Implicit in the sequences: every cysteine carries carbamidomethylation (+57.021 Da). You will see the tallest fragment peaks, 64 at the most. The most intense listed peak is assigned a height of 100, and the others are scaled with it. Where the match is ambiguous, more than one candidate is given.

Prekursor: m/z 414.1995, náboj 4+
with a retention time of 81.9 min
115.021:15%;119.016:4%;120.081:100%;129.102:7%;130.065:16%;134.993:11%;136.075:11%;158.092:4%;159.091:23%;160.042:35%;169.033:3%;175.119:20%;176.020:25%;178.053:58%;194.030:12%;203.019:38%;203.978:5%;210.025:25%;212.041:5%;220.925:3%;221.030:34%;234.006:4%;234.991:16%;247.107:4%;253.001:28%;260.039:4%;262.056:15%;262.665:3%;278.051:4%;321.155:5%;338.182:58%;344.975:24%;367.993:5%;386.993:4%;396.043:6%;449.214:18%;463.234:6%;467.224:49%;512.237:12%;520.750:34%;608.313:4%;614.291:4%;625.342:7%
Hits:
1. KRNPEWNDFEYR | 99%
PTMs: none
Chemical formula: C74H104N22O22
Calculated monoisotopic mass: 1652.7696 Da
Share of listed intensity explained: 46%
Backbone bonds with an ion: 6 of 11
From protein: NAD(P)H-quinone oxidoreductase subunit H, chloroplastic (ndhH, P56753)
Taxon: Arabidopsis thaliana
Neutral mass: 1652.769 Da
Stretches of unproven order: K1-E5, W6-N7
Assignments: immonium F (120.081), y2 (338.182), y3 (467.224), b8^2 (520.750), immonium W (159.091), y1 (175.119), y3-18 (449.214), b8-17^2 (512.237), immonium Y (136.075), b5 (625.342), b7^2 (463.234), y2-17 (321.155), y1-17 (158.092), b5-17 (608.313), y4 (614.291)

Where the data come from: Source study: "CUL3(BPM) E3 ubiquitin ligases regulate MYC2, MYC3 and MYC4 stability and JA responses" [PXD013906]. Organism of origin: Arabidopsis thaliana. Sample conditions: material: seedlings; genotype: 35S:GFP-BPM6 overexpression; extract: co-immunoprecipitation. The digest was prepared with trypsin. MS instrument: Q Exactive.